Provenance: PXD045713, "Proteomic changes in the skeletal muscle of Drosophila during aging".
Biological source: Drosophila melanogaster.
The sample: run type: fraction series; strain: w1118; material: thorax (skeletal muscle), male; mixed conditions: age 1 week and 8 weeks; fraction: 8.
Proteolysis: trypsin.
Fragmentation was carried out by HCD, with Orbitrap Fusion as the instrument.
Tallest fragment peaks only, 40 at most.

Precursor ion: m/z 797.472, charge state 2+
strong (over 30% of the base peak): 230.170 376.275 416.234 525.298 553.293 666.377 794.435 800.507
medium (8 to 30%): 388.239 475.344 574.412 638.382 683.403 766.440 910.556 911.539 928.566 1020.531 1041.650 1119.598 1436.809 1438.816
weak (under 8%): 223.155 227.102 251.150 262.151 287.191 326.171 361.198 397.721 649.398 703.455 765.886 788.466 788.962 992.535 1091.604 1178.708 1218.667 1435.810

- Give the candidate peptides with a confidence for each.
  [TMT6plex]-GEHIQPEVVK[TMT6plex] (99%)

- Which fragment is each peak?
  223.155 is HI-CO internal | 227.102 is PE internal | 230.170 is tag ion | 251.150 is HI internal | 287.191 is b1 | 326.171 is PEV internal | 376.275 is y1 | 388.239 is a2 | 397.721 is b5^2 | 416.234 is b2 | 475.344 is y2 | 525.298 is a3 | 553.293 is b3 | 574.412 is y3 | 638.382 is a4 | 666.377 is b4 | 703.455 is y4 | 766.440 is a5 | 788.466 is precursor-H2O^2 | 788.962 is precursor-NH3^2 | 794.435 is b5 | 800.507 is y5 | 910.556 is y6-H2O | 911.539 is y6-NH3 | 928.566 is y6 | 992.535 is a7 | 1020.531 is b7 | 1041.650 is y7 | 1091.604 is a8 | 1119.598 is b8 | 1178.708 is y8 | 1218.667 is b9

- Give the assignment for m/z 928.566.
  At m/z 928.566 the ion is y6, which denotes the last 6 residues (QPEVVK), charge 1+.